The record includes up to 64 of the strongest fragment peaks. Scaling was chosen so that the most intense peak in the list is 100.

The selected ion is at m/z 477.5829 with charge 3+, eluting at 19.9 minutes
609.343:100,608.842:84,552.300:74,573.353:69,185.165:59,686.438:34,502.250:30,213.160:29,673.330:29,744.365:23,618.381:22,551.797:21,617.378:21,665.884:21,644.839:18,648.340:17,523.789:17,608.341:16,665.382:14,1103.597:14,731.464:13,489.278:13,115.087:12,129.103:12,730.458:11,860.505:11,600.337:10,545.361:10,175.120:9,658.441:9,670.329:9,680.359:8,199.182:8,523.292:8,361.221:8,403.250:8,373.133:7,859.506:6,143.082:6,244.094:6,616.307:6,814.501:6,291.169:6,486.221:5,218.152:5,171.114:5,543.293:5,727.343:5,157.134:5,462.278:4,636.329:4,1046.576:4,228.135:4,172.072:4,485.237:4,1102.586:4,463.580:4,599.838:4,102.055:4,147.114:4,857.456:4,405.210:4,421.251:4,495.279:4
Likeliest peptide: AAQRDQLGEMLAK 90%
Modifications: none
Calculated mass: 1429.7347 Da
Cleavages seen: 7 of 12
From protein: Protein translocase subunit SecD (secD, Q72B20)
Taxon: Nitratidesulfovibrio vulgaris
Observed mass: 1429.727 Da
Order not shown by the fragments: Q3-Q6, G8-E9, M10-L11
Ions assigned: 644.839: y11++ | 648.340: y6 | 115.087: a2 | 129.103: y1-H2O | 670.329: b6 | 680.359: y12++ | 143.082: b2 | 218.152: y2 | 462.278: y4 | 636.329: y11-NH3++ | 485.237: b9++ | 102.055: immonium E | 147.114: y1
Likely interfering peptide: RFVVALAGNPNSGK, 3+, precursor 477.27. Ions: 291.169: y3 | 405.210: y4 | 573.353: b5 | 616.307: y6 | 673.330: y7 | 686.438: b6 | 744.365: y8 | 814.501: b8 | 857.456: y9

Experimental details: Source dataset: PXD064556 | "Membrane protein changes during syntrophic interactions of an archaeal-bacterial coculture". The study's record names Nitratidesulfovibrio vulgaris str. Hildenborough and Methanococcus maripaludis S2. Sample conditions: material: whole cells; medium: CCMA medium, anaerobic, 37 °C; time: stationary phase. Digest: trypsin. Acquisition: HCD on Orbitrap Exploris 480.